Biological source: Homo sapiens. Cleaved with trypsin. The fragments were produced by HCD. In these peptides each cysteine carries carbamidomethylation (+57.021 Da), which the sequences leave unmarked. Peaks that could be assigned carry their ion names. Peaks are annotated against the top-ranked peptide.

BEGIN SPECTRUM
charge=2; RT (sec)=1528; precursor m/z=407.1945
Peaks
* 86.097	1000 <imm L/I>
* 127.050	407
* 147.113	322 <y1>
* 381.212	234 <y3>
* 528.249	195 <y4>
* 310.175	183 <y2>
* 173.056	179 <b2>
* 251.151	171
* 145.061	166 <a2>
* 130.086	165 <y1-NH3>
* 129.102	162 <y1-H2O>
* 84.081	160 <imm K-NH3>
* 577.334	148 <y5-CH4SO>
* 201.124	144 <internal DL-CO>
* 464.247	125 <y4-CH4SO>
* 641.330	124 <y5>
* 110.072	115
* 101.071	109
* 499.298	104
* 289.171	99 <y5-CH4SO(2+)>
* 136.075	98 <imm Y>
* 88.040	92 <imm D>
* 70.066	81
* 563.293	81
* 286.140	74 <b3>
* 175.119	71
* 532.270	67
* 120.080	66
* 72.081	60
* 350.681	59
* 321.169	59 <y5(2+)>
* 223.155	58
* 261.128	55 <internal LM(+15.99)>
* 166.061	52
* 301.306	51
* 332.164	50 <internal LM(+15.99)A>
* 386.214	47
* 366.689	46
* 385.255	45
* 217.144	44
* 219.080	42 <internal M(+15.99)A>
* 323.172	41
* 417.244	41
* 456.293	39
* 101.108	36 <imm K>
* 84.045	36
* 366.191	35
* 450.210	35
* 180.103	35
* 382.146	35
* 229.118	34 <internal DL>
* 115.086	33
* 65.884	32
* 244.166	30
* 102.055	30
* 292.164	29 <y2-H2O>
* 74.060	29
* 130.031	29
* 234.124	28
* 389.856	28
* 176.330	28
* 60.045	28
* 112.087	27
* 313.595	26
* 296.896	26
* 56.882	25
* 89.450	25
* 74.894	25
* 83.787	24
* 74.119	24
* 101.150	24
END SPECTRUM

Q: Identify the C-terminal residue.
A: The residue is lysine (K).

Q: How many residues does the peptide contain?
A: Peptide length = 7 residues.

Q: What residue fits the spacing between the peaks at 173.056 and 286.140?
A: Subtraction gives 113.084, which matches the residue mass of leucine or isoleucine (L/I) (113.084).

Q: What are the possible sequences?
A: GDLM(+15.99)AYK (almost certain, 99%)